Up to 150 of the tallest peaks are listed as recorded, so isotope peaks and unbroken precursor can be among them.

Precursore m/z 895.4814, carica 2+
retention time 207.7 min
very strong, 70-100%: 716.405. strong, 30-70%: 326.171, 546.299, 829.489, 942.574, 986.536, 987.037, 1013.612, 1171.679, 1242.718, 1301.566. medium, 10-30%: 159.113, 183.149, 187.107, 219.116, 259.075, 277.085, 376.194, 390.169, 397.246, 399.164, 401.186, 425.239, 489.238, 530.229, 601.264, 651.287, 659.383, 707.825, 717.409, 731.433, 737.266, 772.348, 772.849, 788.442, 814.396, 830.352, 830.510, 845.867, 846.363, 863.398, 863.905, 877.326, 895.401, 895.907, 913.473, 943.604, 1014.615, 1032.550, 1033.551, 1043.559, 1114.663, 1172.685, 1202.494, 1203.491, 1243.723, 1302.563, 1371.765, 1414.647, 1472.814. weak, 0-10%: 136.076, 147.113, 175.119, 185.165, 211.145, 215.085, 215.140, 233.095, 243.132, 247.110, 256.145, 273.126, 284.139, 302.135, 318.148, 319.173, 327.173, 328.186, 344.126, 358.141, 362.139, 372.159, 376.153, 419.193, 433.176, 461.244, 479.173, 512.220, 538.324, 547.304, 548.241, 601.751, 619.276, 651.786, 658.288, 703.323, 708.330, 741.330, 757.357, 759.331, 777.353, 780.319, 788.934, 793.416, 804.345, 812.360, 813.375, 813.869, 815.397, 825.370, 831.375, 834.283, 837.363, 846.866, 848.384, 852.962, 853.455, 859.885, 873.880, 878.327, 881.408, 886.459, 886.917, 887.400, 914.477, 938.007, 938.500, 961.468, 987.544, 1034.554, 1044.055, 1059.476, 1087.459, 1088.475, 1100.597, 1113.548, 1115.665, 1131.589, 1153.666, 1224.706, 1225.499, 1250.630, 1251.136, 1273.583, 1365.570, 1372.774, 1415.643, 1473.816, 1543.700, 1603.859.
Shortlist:
* SVMTEAGTALLGIGIGSGR (almost certain, 99%)
Formula: C75H132N22O26S
Monoisotopic mass: 1788.9404 Da
Cleavages seen: 15 of 18
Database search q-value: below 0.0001
Neutral mass: 1788.948 Da
What each peak is: a2 = 159.113, y1 = 175.119, b2 = 187.107, internal-MT-H2O = 215.085, internal-MT = 233.095, internal-TEA = 302.135, b3 = 318.148, y3 = 319.173, internal-MTE-H2O = 344.126, internal-MTE = 362.139, y4 = 376.194, b4-H2O = 401.186, b4 = 419.193, internal-MTEA = 433.176, b5-H2O = 530.229, y6 = 546.299, y6 13C = 547.304, b5 = 548.241, b6-H2O = 601.264, b6 = 619.276, b7-H2O = 658.288, y7 = 659.383, y8 = 716.405, y8 13C = 717.409, b8-H2O = 759.331, b8 = 777.353, y17-H2O++ = 793.416, y9 = 829.489, b9 = 848.384, y10 = 942.574, b10 = 961.468, y11 = 1013.612, y11 13C = 1014.615, y12 = 1114.663, y12 13C = 1115.665, y13-H2O = 1153.666, y13 = 1171.679, y13 13C = 1172.685, y14-H2O = 1224.706, y14 = 1242.718, y14 13C = 1243.723, y15 = 1371.765, y15 13C = 1372.774, y16 = 1472.814, y16 13C = 1473.816, y17 = 1603.859

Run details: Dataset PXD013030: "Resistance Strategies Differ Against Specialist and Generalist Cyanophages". Recorded for this sample: organism: Synechococcus; treatment: cyanophage infection. Proteolysis was carried out with trypsin. Spectra were acquired by HCD fragmentation; the instrument was Q Exactive.